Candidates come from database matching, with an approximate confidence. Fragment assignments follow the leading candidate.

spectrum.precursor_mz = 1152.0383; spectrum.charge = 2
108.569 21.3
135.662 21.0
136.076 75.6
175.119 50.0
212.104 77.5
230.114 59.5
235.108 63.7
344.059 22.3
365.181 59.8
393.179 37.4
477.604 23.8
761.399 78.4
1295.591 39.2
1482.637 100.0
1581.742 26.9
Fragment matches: {"y1 +R": 175.119, "y7": 761.399, "y15": 1581.742, "b3 +GTA": 230.114, "b4 +Y": 393.179, "b3-18": 212.104, "a4": 365.181, "internal AY": 235.108, "imm. Y": 136.076}
Putative peptide: GTAYITDVGMTGPYDGILGMDR
Chance of being right: 0.60
Competing matches: -

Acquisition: Taxonomy: Bacillus subtilis subsp. subtilis str. 168. The sample: strain: 168. Digestion of the proteins employed trypsin. Note that the instrument was Q Exactive.